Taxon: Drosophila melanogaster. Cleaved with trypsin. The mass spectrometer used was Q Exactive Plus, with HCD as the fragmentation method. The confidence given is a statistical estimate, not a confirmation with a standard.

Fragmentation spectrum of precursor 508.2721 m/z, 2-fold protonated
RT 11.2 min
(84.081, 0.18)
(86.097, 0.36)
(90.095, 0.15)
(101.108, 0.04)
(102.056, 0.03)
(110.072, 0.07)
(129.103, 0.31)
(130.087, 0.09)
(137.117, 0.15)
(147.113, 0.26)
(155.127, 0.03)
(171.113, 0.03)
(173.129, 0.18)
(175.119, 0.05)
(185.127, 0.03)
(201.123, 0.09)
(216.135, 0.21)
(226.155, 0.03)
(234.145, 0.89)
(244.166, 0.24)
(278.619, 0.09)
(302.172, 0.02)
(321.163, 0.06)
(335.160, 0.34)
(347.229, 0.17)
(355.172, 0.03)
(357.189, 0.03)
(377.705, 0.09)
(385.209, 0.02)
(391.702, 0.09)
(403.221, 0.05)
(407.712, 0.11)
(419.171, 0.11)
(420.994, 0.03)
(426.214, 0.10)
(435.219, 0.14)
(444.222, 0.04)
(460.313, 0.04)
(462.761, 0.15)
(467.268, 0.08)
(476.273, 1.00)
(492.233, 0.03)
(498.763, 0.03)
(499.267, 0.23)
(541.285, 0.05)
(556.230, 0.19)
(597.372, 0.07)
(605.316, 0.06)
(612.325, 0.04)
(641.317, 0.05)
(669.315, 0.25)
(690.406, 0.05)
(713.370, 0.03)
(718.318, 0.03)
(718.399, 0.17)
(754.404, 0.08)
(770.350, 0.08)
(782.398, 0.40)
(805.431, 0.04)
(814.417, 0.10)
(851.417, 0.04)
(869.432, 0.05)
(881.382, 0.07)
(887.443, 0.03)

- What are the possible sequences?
  #1 M[Oxidation]RDHLISK (prob. 99%)

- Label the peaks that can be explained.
  y1 +K at 147.113 | y2 +S at 234.145 | y3 +I at 347.229 | y4 +L at 460.313 | y5 +H at 597.372 | b3 +M[Oxidation]RD at 419.171 | b4 +H at 556.230 | b4^2+ at 278.619 | b5 +L at 669.315 | b5^2+ at 335.160 | b6 +I at 782.398 | b6^2+ at 391.702 | b7 +S at 869.432 | b7^2+ at 435.219 | y1-H2O at 129.103 | y1-NH3 at 130.087 | y2-H2O at 216.135 | b3-CH4SO at 355.172 | b4-CH4SO at 492.233 | b5-CH4SO at 605.316 | b6-CH4SO at 718.399 | b7-CH4SO at 805.431 | b7-H2O at 851.417 | b7-H2O^2+ at 426.214 | a5 at 641.317 | a6 at 754.404 | parent-CH4SO^2+ at 476.273 | parent-H2O^2+ at 499.267 | IS-CO internal at 173.129 | IS internal at 201.123 | imm K-NH3 at 84.081 | imm L/I at 86.097 | imm K at 101.108 | imm H at 110.072

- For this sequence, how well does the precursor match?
  theoretical_mz=508.2713; error=+1.6 ppm.

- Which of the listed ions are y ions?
  y1, y2, y3, y4 and y5.